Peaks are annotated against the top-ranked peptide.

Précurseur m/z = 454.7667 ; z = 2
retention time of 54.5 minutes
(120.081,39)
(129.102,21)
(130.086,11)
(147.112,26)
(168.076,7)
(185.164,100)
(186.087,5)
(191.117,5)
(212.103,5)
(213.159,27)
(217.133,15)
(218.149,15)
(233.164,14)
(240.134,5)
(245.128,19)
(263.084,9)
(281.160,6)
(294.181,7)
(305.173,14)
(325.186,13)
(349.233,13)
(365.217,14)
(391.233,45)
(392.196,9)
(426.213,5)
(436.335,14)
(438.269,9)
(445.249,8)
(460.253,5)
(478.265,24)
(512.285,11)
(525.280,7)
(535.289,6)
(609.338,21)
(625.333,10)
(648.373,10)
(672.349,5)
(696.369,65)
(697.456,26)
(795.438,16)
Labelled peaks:
| m/z | ion |
|---|---|
| 147.112 | y1 |
| 294.181 | y2 |
| 391.233 | y3 |
| 478.265 | y4 |
| 625.333 | y5 |
| 696.369 | y6 |
| 795.438 | y7 |
| 213.159 | b2 |
| 129.102 | y1-H2O |
| 130.086 | y1-NH3 |
| 460.253 | y4-H2O |
| 185.164 | a2 |
| 217.133 | internal PF-CO |
| 245.128 | internal PF |
| 120.081 | imm(F) |
Call: LVAFSPFK
Confidence: 0.99
Modified residues: none; Share of listed intensity explained: 63%; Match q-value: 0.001; Source protein: Nucleolar protein 56 (LOC116298072, A0A6P8IAM0)

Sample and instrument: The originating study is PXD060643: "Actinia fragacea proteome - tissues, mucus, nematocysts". The analysed material came from Actinia fragacea. Conditions of this sample: material: nematocysts; extract: SDT buffer protein extract, trypsin digest. For digestion, trypsin was used. Acquired on Q Exactive HF.